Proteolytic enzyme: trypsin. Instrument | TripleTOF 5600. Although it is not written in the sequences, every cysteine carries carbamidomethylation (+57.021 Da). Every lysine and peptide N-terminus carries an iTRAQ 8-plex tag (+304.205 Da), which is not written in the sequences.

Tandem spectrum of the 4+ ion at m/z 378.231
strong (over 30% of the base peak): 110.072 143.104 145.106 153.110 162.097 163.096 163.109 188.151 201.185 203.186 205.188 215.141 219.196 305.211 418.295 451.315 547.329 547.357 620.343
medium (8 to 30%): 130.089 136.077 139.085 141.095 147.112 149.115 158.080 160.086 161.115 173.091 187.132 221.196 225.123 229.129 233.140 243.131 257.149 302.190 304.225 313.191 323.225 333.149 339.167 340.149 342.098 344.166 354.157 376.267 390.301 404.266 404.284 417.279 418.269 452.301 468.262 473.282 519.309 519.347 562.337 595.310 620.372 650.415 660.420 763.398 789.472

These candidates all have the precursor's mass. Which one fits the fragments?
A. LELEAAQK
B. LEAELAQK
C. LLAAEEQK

Final answer: A, LELEAAQK.

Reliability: 0.99
Explained peaks:
- 305.211: intact tag
- 390.301: a1
- 418.295: b1
- 451.315: y1
- 473.282: y6-H2O++
- 519.347: a2
- 547.329: b2
- 650.415: y3
- 660.420: b3
- 789.472: b4